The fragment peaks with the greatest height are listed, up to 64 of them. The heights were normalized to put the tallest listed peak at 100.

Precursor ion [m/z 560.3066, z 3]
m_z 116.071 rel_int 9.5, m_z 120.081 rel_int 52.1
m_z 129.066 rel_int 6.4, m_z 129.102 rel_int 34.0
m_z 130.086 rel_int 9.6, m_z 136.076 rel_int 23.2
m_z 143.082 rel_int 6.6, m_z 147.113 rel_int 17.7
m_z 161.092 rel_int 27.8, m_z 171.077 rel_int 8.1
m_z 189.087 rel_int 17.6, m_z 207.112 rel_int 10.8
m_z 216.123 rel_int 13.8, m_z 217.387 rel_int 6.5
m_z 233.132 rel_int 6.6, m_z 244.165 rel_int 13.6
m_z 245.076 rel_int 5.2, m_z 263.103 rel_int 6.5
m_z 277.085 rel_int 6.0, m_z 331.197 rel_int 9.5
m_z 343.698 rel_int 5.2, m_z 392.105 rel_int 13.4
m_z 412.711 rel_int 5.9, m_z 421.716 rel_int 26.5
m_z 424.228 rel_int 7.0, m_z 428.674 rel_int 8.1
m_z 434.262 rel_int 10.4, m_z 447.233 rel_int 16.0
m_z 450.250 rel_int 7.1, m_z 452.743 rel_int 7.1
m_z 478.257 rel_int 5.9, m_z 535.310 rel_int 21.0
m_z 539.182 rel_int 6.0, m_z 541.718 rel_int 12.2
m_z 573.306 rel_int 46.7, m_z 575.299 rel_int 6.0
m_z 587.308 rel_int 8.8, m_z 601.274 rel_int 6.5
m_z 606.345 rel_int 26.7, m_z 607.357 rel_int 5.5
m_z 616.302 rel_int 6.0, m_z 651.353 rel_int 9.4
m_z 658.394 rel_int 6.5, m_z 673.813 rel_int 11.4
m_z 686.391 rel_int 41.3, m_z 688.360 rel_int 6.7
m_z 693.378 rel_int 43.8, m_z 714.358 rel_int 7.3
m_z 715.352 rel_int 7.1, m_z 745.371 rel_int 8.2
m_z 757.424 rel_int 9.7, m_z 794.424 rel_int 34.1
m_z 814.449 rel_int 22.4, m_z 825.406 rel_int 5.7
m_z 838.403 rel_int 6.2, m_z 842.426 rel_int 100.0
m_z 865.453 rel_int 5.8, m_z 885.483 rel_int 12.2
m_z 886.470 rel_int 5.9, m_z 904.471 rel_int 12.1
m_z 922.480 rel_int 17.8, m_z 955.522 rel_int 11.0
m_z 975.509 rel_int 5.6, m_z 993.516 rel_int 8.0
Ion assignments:
147.113: y1
434.262: y4
535.310: y5
606.345: y6
693.378: y7
794.424: y8
865.453: y9
922.480: y10
993.516: y11
573.306: b5
686.391: b6
343.698: b6^2
757.424: b7
814.449: b8
885.483: b9
129.102: y1-18
130.086: y1-17
424.228: y9-18^2
904.471: y10-18
452.743: y10-18^2
975.509: y11-18
658.394: a6
Proposed peptides:
#1 KEMALLAGATSATSSIK [high, 99%]
Error: +0.5 ppm | Backbone bonds with an ion: 10 of 16 | Protein match: E3 ubiquitin-protein ligase BRE1B (Rnf40, Q3U319) | Protein's organism: Mus musculus | Observed mass: 1677.898 Da | Residues the ladder does not order: K1-L5, S14-I16

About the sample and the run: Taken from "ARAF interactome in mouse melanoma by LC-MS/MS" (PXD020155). Species sampled: Mus musculus. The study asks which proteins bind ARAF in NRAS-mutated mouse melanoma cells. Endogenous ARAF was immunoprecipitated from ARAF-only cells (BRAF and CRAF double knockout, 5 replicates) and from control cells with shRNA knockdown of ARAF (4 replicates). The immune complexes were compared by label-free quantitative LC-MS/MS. Peptides were produced with trypsin as the protease. Spectra were acquired by HCD fragmentation; the instrument was Q Exactive HF-X.